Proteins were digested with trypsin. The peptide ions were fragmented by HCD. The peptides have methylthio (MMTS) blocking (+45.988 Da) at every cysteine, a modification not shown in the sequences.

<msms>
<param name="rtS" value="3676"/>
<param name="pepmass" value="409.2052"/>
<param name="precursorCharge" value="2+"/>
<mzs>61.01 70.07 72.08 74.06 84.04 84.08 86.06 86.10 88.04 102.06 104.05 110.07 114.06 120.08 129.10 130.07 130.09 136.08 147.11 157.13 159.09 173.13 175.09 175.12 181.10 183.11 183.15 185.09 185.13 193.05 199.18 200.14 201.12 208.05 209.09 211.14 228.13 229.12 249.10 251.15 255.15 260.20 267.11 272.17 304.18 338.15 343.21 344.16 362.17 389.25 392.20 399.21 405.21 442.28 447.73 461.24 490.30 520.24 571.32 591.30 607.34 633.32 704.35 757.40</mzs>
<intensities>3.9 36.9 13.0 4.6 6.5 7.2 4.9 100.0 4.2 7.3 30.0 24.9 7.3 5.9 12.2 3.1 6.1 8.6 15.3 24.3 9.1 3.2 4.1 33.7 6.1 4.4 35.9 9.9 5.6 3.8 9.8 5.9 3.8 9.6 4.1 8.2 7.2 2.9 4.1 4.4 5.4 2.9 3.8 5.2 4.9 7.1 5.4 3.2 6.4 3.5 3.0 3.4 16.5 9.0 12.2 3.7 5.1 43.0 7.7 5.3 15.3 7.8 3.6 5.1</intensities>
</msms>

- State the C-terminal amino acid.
  Arginine, i.e. R.

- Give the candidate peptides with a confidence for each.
  (ac)-AAIDTER
Estimated probability: 0.98
Next best: none found

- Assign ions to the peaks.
  immonium T (74.06), immonium E-H2O (84.04), a1 (86.06), immonium L/I (86.10), immonium D (88.04), immonium E (102.06), b1 (114.06), y1 (175.12), b2 (185.09), y3 (405.21), y4 (520.24), y5 (633.32), y6 (704.35)

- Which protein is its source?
  Arginine/serine-rich coiled-coil protein 2 (Rsrc2, S4R2L4), residues 2 to 8 (not unique: other genes encoding it, 1).

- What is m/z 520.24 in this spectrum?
  The ion y4 accounts for m/z 520.24: the last 4 residues (DTER), charge 1+.

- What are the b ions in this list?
  b1 and b2.

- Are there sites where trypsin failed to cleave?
  Missed sites: 0.